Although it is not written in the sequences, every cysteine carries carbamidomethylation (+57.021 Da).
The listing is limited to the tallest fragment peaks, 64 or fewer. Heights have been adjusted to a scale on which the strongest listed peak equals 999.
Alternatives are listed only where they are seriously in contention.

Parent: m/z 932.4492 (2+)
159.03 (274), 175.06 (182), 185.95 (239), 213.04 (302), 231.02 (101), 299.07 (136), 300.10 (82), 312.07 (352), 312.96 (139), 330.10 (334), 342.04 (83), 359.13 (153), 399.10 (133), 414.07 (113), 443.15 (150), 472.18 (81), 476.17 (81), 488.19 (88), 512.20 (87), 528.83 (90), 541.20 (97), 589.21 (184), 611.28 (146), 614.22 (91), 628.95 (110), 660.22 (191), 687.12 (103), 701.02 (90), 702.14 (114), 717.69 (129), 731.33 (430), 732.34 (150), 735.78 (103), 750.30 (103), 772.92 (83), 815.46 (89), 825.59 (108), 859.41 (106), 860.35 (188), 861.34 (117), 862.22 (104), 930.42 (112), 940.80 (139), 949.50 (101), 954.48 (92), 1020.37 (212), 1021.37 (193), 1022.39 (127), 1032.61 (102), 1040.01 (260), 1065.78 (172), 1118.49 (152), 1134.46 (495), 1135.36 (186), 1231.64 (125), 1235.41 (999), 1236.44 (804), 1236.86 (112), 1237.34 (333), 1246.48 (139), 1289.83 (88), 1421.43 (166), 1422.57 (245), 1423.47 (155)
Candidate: ETVLWTNCEAATEIAR
Est. probability: 0.99
Could also be: none
Modified residues: only the fixed ones | Monoisotopic mass: 1862.8833 Da | Mass error: +0.3 ppm | Explained intensity: 54% | Cleavages seen: 13 of 15 | Organism: Trichodesmium erythraeum | Observed mass: 1862.884 Da | Order not fixed by the main ion series: E1-T2, I14-A15
Identified fragments: 175.06 is y(1) | 359.13 is y(3) | 488.19 is y(4) | 589.21 is y(5) | 660.22 is y(6) | 731.33 is y(7) | 860.35 is y(8) | 1020.37 is y(9) | 1134.46 is y(10) | 1235.41 is y(11) | 1421.43 is y(12) | 231.02 is b(2) | 330.10 is b(3) | 443.15 is b(4) | 213.04 is b(2)-H2O | 312.07 is b(3)-H2O | 611.28 is b(5)-H2O | 159.03 is Imm-W | 732.34 is y(7) isotope | 861.34 is y(8) isotope | 1135.36 is y(10) isotope | 1236.44 is y(11) isotope

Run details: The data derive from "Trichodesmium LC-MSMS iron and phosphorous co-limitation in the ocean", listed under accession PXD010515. The sample was taken from Trichodesmium erythraeum IMS101. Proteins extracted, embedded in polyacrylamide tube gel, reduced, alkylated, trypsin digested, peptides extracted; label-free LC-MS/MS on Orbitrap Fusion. Digestion enzyme: trypsin. The peptides were measured on Orbitrap Fusion. Fragment tolerance: 0.5 m/z.